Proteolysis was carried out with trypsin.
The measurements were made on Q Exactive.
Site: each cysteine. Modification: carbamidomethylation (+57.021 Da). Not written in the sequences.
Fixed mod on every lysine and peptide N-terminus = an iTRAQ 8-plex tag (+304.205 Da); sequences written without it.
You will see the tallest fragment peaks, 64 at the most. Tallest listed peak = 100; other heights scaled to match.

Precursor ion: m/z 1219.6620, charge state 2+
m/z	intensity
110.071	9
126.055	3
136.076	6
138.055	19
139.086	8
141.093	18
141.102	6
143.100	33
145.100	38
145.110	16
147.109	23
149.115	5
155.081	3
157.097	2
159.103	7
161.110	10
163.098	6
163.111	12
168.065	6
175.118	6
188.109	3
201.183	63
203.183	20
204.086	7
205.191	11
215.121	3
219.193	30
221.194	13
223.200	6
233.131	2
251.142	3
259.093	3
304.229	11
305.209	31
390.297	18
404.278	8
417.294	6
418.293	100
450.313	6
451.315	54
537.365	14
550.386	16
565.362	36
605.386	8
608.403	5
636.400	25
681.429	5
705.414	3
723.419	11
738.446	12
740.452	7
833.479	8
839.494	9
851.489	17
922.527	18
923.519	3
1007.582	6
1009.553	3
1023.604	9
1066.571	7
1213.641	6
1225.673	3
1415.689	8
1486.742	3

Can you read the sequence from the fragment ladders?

The precursor ion (m/z 1219.6620, charge 2+) has a neutral mass of 2437.309 Da.

y-ion series, C-terminus onward, starting at 19.018 (water plus a proton):
y1 451.315: +432.297 = K(+304.21)
y2 550.386: +99.071 = V
y3 681.429: +131.043 = M
y4 738.446: +57.017 = G
y5 839.494: +101.048 = T
y7 1023.604: +184.110 = a mass that would fit A + L/I
y9 1225.673: +202.069 = a mass that would fit A + M, or D + S
Subtracting the last y ion from MH+: 1212.64 = a stretch of undetermined residues

We read the b series from the N-terminus, starting from a proton (1.007):
b1 418.293: +417.286 = L/I with the terminal +304.21
b2 565.362: +147.069 = F
b3 636.400: +71.038 = A
b5 851.489: +215.089 = a mass that would fit N + T, or Q + S
b6 922.527: +71.038 = A
b7 1009.553: +87.026 = S
b8 1066.571: +57.018 = G
b9 1213.641: +147.070 = F
b11 1415.689: +202.048 = a mass that would fit D + S
b12 1486.742: +71.053 = A

Joining the ladders at b 1486.742 and y 839.494: 113.09 = L/I

These singly charged ions give only part of the sequence: LFA{215.089}ASGF{202.048}ALTGMVK. Mass does not tell L from I, so L stands for either.

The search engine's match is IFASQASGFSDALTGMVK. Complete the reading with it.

215.089: SQ, 215.091 by calculation
202.048: SD, 202.059 by calculation
Whole peptide: calculated 2437.314 Da, measured 2437.309.

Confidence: 0.99
Peak annotations: {"b1": 418.293, "y1": 451.315, "b2": 565.362, "tag ion": 305.209, "b3": 636.400, "a1": 390.297, "b6": 922.527, "b5": 851.489, "y2": 550.386, "a2": 537.365, "y4": 738.446, "y5": 839.494, "y7": 1023.604, "b5-18": 833.479, "b11": 1415.689, "b8": 1066.571, "b9": 1213.641, "a3": 608.403, "y3": 681.429, "b7": 1009.553, "b12": 1486.742, "y9": 1225.673, "b4-18": 705.414}